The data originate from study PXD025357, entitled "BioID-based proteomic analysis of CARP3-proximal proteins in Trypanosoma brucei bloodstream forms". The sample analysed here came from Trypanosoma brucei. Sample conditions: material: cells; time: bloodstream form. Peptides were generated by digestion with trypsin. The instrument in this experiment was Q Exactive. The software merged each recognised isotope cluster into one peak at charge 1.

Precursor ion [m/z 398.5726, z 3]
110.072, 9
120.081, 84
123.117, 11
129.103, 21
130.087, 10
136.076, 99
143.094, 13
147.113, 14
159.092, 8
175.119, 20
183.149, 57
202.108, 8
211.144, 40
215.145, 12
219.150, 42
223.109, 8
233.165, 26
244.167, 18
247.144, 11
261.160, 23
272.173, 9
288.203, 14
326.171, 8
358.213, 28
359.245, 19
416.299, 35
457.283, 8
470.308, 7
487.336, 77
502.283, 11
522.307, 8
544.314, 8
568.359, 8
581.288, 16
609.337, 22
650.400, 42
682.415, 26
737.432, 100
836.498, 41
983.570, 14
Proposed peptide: PLFVSYALRK
Confidence: almost certain
Modified residues: none; Chemical formula: C58H92N14O13; Monoisotopic mass: 1192.6968 Da; Mass error: -0.7 ppm; Share of listed intensity explained: 76%; From protein: Polyadenylate-binding protein (Tb09.211.2150, Q38DU2); Species: Trypanosoma brucei; Residues the ladder does not order: P1-L2, L8-R9
Peak identities:
120.081 → F immonium
129.103 → y1-18
130.087 → y1-17
136.076 → Y immonium
147.113 → y1
183.149 → a2
211.144 → b2
219.150 → FV-28 internal
233.165 → LF-28 internal
247.144 → FV internal
261.160 → LF internal
358.213 → b3
416.299 → y3
457.283 → b4
470.308 → y4-17
487.336 → y4
544.314 → b5
650.400 → y5
737.432 → y6
836.498 → y7
983.570 → y8